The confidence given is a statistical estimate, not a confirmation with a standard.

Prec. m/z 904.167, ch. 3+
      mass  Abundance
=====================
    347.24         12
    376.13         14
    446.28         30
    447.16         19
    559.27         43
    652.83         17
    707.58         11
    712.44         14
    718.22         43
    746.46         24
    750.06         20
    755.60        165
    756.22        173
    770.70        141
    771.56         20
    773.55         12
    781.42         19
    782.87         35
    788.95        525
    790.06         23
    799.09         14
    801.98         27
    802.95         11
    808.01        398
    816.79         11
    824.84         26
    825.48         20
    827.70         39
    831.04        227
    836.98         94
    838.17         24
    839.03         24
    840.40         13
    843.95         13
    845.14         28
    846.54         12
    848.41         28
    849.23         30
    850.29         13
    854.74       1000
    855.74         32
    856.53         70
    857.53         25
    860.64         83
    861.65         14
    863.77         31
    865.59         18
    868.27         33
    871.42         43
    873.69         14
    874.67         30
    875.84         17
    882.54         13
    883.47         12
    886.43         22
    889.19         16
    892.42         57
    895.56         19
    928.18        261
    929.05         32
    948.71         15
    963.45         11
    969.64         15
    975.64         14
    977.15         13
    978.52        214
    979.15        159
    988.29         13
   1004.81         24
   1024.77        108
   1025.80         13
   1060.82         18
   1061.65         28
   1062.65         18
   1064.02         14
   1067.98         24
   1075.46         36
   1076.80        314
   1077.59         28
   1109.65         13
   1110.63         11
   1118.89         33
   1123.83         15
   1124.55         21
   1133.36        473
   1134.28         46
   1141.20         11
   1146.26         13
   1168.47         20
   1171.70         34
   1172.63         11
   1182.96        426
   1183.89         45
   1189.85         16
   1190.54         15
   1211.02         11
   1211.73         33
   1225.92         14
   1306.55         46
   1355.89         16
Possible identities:
#1 [TMT6plex]-ELLTEFGYK[TMT6plex]GEETPVIVGSAL | near certain, 99%
PTMs: a TMT 6/10/11-plex tag on the N-terminus and a TMT 6/10/11-plex tag on K9 | Chemical formula: C119[13C]8H202N24[15N]2O38 | Explained intensity: 51% | Backbone bonds with an ion: 7 of 20 | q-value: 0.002 | Residues the ladder does not order: E1-K9, G10-E11, P14-V15, G18-L21
Peak annotations:
  446.28 y5
  559.27 y6
  755.60 y8
  756.22 y13-18^2+
  770.70 b9^2+
  854.74 b11-18^2+
  856.53 y9
  857.53 y9 iso1
  863.77 b11^2+
  928.18 b12^2+
  978.52 b13^2+
  1076.80 b15^2+
  1133.36 b16^2+
  1171.70 y12
  1172.63 y12 iso1
  1182.96 b17^2+

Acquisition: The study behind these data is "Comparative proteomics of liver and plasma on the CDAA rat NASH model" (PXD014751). Source species: Rattus norvegicus. The protease here was trypsin. The spectra come from Orbitrap Fusion Lumos, and fragmentation was by CID. Fragment m/z values are accurate only to about 0.5.